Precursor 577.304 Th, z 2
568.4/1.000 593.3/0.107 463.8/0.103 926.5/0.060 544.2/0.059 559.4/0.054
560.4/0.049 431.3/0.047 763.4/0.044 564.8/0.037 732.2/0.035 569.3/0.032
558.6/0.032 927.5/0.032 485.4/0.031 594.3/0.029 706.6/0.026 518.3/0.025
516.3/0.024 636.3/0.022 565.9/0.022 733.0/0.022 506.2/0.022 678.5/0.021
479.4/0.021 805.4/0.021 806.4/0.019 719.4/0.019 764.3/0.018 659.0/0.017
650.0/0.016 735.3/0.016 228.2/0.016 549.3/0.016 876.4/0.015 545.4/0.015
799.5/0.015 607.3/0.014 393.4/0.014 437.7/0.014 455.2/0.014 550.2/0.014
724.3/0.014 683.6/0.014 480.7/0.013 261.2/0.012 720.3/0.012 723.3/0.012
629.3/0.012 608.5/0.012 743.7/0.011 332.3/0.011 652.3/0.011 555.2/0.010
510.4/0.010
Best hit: QVYGLNFANK - 99%
Modifications: none; Theoretical neutral mass: 1152.5928 Da; Bonds covered: 5 of 9; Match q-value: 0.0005; Observed mass: 1152.593 Da; Order not fixed by the main ion series: Q1-V2, F7-K10
Identified fragments:
431.3 b4-NH3
463.8 y8 2+
479.4 y4
544.2 b5-NH3
545.4 b5-NH3 M+1
568.4 precursor-H2O 2+
593.3 y5
594.3 y5 M+1
706.6 y6
763.4 y7
764.3 y7 M+1
805.4 b7-NH3
926.5 y8
927.5 y8 M+1

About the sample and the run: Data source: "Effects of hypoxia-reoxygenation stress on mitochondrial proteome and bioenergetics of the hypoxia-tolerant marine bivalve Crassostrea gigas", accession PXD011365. organism=Magallana gigas. The sample: material: gill mitochondria; extract: phosphoprotein-enriched mitochondrial proteins. Cleaved with trypsin. Fragment masses are of low resolution, good to about 0.5 m/z.